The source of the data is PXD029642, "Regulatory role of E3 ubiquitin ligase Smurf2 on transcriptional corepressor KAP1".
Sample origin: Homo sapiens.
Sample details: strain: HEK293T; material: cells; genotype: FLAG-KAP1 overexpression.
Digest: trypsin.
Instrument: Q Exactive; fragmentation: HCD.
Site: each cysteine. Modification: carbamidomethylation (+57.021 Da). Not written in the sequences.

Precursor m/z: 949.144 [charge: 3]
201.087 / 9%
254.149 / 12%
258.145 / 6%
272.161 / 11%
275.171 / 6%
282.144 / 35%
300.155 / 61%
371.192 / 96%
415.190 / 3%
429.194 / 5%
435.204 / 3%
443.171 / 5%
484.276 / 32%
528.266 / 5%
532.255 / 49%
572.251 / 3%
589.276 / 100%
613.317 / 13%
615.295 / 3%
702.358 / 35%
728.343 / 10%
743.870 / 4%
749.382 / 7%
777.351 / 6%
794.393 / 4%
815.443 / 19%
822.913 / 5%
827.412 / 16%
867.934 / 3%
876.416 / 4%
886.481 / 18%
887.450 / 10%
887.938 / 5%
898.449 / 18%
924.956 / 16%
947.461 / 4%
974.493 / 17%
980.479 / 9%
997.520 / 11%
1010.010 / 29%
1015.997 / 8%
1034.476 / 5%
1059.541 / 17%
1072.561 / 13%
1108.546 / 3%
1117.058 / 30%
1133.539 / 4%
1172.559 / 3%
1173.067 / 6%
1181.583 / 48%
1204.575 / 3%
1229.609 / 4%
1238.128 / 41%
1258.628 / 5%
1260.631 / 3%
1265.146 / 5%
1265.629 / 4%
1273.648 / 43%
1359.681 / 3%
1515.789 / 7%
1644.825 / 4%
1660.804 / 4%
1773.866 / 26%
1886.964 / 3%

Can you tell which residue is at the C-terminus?
K = lysine.

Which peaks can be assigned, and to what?
275.171 → y2
435.204 → y3
532.255 → y4
589.276 → y5
702.358 → y6
815.443 → y7
886.481 → y8
1072.561 → y9
743.870 → y12++
794.393 → y13++
867.934 → y14++
924.956 → y15++
974.493 → y16++
1010.010 → y17++
1059.541 → y18++
1117.058 → y19++
1181.583 → y20++
1238.128 → y21++
1273.648 → y22++
201.087 → b2
300.155 → b3
371.192 → b4
484.276 → b5
613.317 → b6
728.343 → b7
827.412 → b8
898.449 → b9
997.520 → b10
1258.628 → b12
1359.681 → b13
1515.789 → b14
1644.825 → b15
822.913 → b15++
1773.866 → b16
980.479 → b17++
1015.997 → b18++
258.145 → y2-NH3
572.251 → y5-NH3
528.266 → y9-NH3++
1108.546 → y19-NH3++
1172.559 → y20-H2O++
1173.067 → y20-NH3++
1229.609 → y21-NH3++
282.144 → b3-H2O
749.382 → b14-H2O++
272.161 → a3
415.190 → int(REE)
429.194 → int(ALED)
443.171 → int(GPCQ)

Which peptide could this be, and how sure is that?
[+42.0106]-ASVALEDVAVNFTREEWALLGPCQK
Match probability: 0.99
Close rivals: n/a